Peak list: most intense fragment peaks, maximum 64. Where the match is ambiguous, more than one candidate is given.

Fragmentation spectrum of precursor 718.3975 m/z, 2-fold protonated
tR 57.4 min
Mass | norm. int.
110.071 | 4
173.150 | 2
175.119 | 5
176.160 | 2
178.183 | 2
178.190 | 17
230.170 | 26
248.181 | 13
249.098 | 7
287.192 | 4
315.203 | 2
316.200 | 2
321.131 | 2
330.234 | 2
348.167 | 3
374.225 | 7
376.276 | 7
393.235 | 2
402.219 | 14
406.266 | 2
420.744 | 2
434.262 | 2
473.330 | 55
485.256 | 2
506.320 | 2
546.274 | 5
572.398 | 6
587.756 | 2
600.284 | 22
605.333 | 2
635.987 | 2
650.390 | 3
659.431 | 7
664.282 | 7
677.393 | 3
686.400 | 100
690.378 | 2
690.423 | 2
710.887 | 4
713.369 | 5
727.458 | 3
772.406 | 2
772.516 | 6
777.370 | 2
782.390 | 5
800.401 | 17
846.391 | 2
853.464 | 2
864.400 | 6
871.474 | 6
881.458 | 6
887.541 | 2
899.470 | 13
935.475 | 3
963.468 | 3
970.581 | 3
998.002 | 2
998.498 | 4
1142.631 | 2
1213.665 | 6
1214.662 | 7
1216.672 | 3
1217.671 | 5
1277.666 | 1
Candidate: [+229.1629]-GDM[+15.9949]DISVPK[+229.1629] (prob. 99%)
Mods: a TMT 6/10/11-plex tag on the N-terminus, oxidation on M3 and a TMT 6/10/11-plex tag on K9 | Formula: C56[13C]8H108N12[15N]2O20S | Calculated mass: 1434.7794 Da | Error: +0.7 ppm | Explained intensity: 68% | Bonds covered: 8 of 8 | Source protein: Neuroblast differentiation-associated protein AHNAK (AHNAK, Q09666) | Taxon: Homo sapiens | Residues whose order the peaks leave open: none
Peak assignments: intact tag at 230.170, b1 at 287.192, a2 at 374.225, y1 at 376.276, b2 at 402.219, y2 at 473.330, b3-CH4SO at 485.256, y3 at 572.398, b4-CH4SO at 600.284, y4 at 659.431, b4 at 664.282, p-CH4SO++ at 686.400, b5-CH4SO at 713.369, y5 at 772.516, b5 at 777.370, b6-CH4SO at 800.401, b6-H2O at 846.391, b6 at 864.400, y6 at 887.541, b7-CH4SO at 899.470, a7 at 935.475, b7 at 963.468, y7-CH4SO at 970.581

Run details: Sample origin: Homo sapiens. The digest was prepared with trypsin. Fragment spectra were generated by HCD and measured on Q Exactive.